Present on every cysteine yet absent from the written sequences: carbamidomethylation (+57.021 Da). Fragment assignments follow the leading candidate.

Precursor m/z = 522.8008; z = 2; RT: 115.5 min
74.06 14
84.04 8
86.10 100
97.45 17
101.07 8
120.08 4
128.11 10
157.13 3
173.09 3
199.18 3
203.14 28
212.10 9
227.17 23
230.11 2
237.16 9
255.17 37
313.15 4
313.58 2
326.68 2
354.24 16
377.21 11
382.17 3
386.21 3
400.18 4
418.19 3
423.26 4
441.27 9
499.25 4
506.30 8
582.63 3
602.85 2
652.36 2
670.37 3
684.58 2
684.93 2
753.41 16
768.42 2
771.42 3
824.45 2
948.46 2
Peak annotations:
ion	m/z
Imm-T	74.06
Imm-Q-NH3	84.04
Imm-L/I	86.10
Imm-Q	101.07
a1	128.11
internal-TA	173.09
y2	203.14
internal-TQ-H2O	212.10
a2	227.17
internal-TQ	230.11
b2-H2O	237.16
b2	255.17
b3	354.24
b4-H2O	423.26
b4	441.27
b6-H2O	652.36
b6	670.37
b7-H2O	753.41
b7	771.42
b8-H2O	824.45
Top hit: [Acetyl]-LVVSTQTALA, probability 0.85
PTMs: acetylation on the N-terminus; Elemental formula: C46H81N11O16; Calculated mass: 1043.5863 Da; Precursor mass error: +0.7 ppm; Matched intensity: 78%; Bond coverage: 6 of 9; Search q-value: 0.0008; Observed mass: 1043.587 Da

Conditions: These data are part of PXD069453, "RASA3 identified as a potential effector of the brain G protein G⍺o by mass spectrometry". The sample under study is from Mus musculus. Recorded for this sample: material: whole brain lysate immunoprecipitate; treatment: control IgG IP; extract: gel plug in-gel tryptic digest. Proteolysis was carried out with trypsin. The instrument was Q Exactive Plus, and the fragmentation method was HCD.